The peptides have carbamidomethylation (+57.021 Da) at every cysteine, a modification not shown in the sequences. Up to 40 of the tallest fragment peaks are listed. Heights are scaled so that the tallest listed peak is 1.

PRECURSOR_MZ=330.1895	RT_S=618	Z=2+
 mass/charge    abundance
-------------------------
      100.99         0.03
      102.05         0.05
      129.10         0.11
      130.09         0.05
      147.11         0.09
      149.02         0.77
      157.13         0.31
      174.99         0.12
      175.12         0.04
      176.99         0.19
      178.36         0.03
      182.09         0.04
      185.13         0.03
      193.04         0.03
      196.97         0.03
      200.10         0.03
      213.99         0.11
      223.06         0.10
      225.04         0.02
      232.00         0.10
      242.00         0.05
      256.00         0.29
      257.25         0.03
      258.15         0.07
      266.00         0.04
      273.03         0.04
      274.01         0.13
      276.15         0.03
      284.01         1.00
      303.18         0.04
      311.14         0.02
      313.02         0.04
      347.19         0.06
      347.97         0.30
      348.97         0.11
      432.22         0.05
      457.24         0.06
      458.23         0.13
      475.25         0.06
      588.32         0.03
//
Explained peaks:
102.05 E immonium
129.10 y1-H2O
130.09 y1-NH3
147.11 y1
157.13 a2
185.13 b2
347.19 y3
457.24 y5-H2O
458.23 y5-NH3
475.25 y5
What it could be:
1) AIAGEAK, 75%
Precursor neutral mass: 658.364 Da

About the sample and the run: Source organism: Vibrio cholerae O1 biovar El Tor str. N16961. Sample details: strain: N16961; material: membrane fraction; fraction: gel band 10. Proteolysis: trypsin. The data come from Orbitrap Fusion Lumos.